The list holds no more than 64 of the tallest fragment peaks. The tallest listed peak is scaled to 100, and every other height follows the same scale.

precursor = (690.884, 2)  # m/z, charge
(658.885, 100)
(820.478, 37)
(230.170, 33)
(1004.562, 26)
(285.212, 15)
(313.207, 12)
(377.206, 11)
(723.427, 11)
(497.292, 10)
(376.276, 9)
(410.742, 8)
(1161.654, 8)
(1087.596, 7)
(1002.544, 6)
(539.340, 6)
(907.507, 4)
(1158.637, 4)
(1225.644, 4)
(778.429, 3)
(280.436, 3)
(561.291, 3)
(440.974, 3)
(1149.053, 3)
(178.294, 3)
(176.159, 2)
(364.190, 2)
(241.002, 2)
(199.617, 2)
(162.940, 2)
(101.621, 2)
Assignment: [TMT6plex]-M[Oxidation]PSPPSYK[TMT6plex] - very strong
PTMs: a TMT 6/10/11-plex tag on the N-terminus, oxidation on M1 and a TMT 6/10/11-plex tag on K8
Elemental formula: C57[13C]8H103N11[15N]2O17S
Bond coverage: 6 of 7
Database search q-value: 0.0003
Residues whose order the peaks leave open: P5-S6
Fragment annotation: 230.17 intact tag | 376.28 y1 | 377.21 b1 | 410.74 y5²⁺ | 497.29 b3-CH4SO | 539.34 y2 | 561.29 b3 | 658.89 parent-CH4SO²⁺ | 723.43 y4 | 778.43 b6-CH4SO | 820.48 y5 | 907.51 y6 | 1004.56 y7

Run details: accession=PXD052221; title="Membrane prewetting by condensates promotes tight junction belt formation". Sample: Canis lupus familiaris. Recorded for this sample: strain: MDCK-II. The digesting enzyme was trypsin. Spectra from Orbitrap Fusion Lumos.